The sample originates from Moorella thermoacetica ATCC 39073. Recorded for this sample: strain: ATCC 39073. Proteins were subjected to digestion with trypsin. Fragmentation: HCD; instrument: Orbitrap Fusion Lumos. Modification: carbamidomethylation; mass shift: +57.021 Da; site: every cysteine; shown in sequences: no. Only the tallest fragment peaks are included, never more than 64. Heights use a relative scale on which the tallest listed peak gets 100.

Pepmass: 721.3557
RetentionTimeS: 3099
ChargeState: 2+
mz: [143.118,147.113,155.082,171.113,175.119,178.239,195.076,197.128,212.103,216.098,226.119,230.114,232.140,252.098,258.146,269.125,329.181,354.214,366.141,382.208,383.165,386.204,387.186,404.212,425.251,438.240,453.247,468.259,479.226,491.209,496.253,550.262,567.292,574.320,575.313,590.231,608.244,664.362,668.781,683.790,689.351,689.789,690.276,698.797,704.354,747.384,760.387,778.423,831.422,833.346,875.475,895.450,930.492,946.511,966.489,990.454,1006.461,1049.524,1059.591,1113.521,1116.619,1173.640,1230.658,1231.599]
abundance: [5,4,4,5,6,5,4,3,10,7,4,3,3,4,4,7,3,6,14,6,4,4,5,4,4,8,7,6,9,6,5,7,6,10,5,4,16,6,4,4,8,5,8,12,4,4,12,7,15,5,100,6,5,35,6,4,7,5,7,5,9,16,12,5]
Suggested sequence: SGAIM[+15.9949]ASADNFTIK 0.90
Modified residues: oxidation on M5; Molecular formula: C61H100N16O22S; Share of listed intensity explained: 9%; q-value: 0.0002; Observed mass: 1440.697 Da
Annotation: y1 = 147.11 | b3 = 216.10 | b4 = 329.18 | parent-CH4SO^2+ = 689.35 | y8 = 895.45 | y9 = 966.49 | y10-CH4SO = 1049.52 | y10 = 1113.52 | b13-CH4SO = 1231.60
Further peaks fit a co-eluting peptide: NPGGGLAPGGGYIVGR, 2+, precursor 721.38. Ions: y1 = 175.12 | b2 = 212.10 | y2 = 232.14 | b3 = 269.13 | b5 = 383.17 | b6 = 496.25 | b7 = 567.29 | y8 = 778.42 | y9 = 875.48 | y10 = 946.51 | y11 = 1059.59 | y12 = 1116.62 | y13 = 1173.64 | y14 = 1230.66